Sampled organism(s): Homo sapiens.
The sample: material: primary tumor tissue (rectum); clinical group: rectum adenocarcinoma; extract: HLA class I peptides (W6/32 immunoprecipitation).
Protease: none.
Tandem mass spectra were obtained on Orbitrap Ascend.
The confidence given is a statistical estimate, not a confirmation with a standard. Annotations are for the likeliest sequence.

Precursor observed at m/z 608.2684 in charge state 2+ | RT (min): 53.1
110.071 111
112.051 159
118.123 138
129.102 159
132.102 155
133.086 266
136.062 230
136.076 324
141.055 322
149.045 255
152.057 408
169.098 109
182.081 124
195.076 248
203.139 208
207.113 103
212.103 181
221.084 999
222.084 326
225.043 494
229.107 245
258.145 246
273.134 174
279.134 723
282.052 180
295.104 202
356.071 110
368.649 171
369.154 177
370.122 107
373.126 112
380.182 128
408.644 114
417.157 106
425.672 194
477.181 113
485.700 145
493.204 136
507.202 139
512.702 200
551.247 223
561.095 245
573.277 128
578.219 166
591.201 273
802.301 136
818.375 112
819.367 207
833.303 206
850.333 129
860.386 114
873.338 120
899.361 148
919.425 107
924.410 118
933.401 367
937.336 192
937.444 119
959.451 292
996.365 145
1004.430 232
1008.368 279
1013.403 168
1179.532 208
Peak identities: 110.071 (H immonium) | 132.102 (y1) | 136.076 (Y immonium) | 195.076 (b2-17) | 203.139 (y2) | 212.103 (b2) | 417.157 (b8-17^2) | 425.672 (b8^2) | 507.202 (b9^2) | 551.247 (y10^2) | 818.375 (y7) | 833.303 (b8-17) | 850.333 (b8) | 933.401 (y8) | 996.365 (b9-17) | 1004.430 (y9) | 1013.403 (b9)
Call: NPADEDHAYAL, 99%
Formula: C52H74N14O20
Theoretical neutral mass: 1214.5204 Da
Intensity explained: 24%
Backbone bonds with an ion: 7 of 10
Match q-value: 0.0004
Species: Homo sapiens
Order not fixed by the main ion series: E5-A8